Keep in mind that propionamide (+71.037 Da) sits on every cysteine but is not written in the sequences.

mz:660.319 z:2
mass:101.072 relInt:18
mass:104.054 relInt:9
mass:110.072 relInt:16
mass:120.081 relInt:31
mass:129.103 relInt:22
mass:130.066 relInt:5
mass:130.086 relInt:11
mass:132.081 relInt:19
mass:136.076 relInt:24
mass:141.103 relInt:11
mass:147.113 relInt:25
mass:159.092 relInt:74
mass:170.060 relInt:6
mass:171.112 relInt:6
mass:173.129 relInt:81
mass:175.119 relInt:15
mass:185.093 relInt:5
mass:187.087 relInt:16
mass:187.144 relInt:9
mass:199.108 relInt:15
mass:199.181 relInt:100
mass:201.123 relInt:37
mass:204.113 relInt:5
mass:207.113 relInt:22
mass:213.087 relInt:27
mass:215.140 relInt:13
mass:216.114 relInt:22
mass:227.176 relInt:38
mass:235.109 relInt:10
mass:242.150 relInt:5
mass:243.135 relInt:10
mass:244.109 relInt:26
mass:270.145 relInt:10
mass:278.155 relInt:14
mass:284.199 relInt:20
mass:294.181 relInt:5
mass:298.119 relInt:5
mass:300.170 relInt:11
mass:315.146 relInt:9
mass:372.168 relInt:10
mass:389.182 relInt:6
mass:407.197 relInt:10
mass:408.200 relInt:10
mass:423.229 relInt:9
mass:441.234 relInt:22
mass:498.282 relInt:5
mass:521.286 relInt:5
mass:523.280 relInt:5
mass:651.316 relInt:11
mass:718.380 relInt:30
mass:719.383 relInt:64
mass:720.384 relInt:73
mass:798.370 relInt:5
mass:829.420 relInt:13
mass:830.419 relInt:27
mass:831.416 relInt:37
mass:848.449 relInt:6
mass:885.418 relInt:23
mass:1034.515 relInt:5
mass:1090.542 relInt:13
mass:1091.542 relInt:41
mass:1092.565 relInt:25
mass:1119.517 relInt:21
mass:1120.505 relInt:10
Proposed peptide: SLSFSFNNFEK (90%)
Elemental formula: C61H86N14O19 | Backbone bonds with an ion: 6 of 10 | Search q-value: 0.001 | Neutral mass: 1318.623 Da | Specificity: one end was not made by the enzyme | Order taken from the database: S1-L2, S3-F4, F9-E10
Labelled peaks: 120.081 immonium F | 129.103 y1-H2O | 130.086 y1-NH3 | 147.113 y1 | 173.129 a2 | 201.123 b2 | 270.145 b3-H2O | 423.229 y3 | 651.316 y5 | 798.370 y6 | 885.418 y7 | 1119.517 y9

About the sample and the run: The protease used was trypsin. The instrument used was Q Exactive.